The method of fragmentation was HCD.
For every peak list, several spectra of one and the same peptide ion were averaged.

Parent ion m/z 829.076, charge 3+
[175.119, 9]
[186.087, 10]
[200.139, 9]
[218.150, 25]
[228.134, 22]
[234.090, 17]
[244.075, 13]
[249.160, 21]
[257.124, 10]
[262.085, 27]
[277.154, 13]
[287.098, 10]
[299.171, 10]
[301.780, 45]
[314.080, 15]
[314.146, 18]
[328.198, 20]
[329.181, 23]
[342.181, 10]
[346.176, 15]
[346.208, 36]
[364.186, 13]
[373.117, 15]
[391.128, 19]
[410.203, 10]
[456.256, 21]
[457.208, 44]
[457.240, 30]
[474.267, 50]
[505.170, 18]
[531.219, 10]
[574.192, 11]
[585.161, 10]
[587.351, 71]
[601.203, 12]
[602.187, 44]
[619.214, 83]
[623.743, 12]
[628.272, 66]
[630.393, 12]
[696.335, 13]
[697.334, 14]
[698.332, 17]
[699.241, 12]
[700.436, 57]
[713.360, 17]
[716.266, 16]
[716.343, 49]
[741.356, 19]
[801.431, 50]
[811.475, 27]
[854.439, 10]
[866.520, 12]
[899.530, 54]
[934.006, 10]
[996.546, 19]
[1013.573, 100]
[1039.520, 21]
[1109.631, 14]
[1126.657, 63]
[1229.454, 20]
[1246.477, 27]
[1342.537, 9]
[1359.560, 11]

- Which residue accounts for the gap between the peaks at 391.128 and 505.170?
  The distance between the peaks is 114.042, which fits the residue mass of asparagine (N), 114.043.

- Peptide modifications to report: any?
  Yes: carbamidomethylation on C1.

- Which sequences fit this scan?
  C(cam)TENNPPFDNGLLNAQLLQQAK
Estimated confidence: 0.99

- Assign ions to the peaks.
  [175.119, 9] n/a
[186.087, 10] int NA
[200.139, 9] y2-H2O
[218.150, 25] y2
[228.134, 22] int LN
[234.090, 17] a2
[244.075, 13] b2-H2O
[249.160, 21] n/a
[257.124, 10] int QQ
[262.085, 27] b2
[277.154, 13] n/a
[287.098, 10] int DNG
[299.171, 10] int LNA
[301.780, 45] n/a
[314.080, 15] n/a
[314.146, 18] int NAQ
[328.198, 20] y3-H2O
[329.181, 23] y3-NH3
[342.181, 10] int PPF
[346.176, 15] n/a
[346.208, 36] y3
[364.186, 13] n/a
[373.117, 15] b3-H2O
[391.128, 19] b3
[410.203, 10] n/a
[456.256, 21] y4-H2O
[457.208, 44] int PPFD
[457.240, 30] y4-NH3
[474.267, 50] y4
[505.170, 18] b4
[531.219, 10] int PFDNG
[574.192, 11] n/a
[585.161, 10] n/a
[587.351, 71] y5
[601.203, 12] b5-H2O
[602.187, 44] b5-NH3
[619.214, 83] b5
[623.743, 12] n/a
[628.272, 66] int PPFDNG
[630.393, 12] n/a
[696.335, 13] n/a
[697.334, 14] n/a
[698.332, 17] n/a
[699.241, 12] b6-NH3
[700.436, 57] y6
[713.360, 17] n/a
[716.266, 16] b6
[716.343, 49] n/a
[741.356, 19] n/a
[801.431, 50] n/a
[811.475, 27] n/a
[854.439, 10] n/a
[866.520, 12] n/a
[899.530, 54] y8
[934.006, 10] y17^2
[996.546, 19] y9-NH3
[1013.573, 100] y9
[1039.520, 21] n/a
[1109.631, 14] y10-NH3
[1126.657, 63] y10
[1229.454, 20] b11-NH3
[1246.477, 27] b11
[1342.537, 9] b12-NH3
[1359.560, 11] b12

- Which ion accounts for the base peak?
  The identity of the m/z 1013.573 peak is y9: the last 9 residues (NAQLLQQAK), charge 1+.

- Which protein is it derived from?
  Glutamate synthase [NADPH] large chain (gltB, P09831), residues 1201 to 1222.

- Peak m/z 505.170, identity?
  The identity of the m/z 505.170 peak is b4: the first 4 residues (CTEN), charge 1+.

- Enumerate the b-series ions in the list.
  b2, b3, b4, b5, b6, b11 and b12.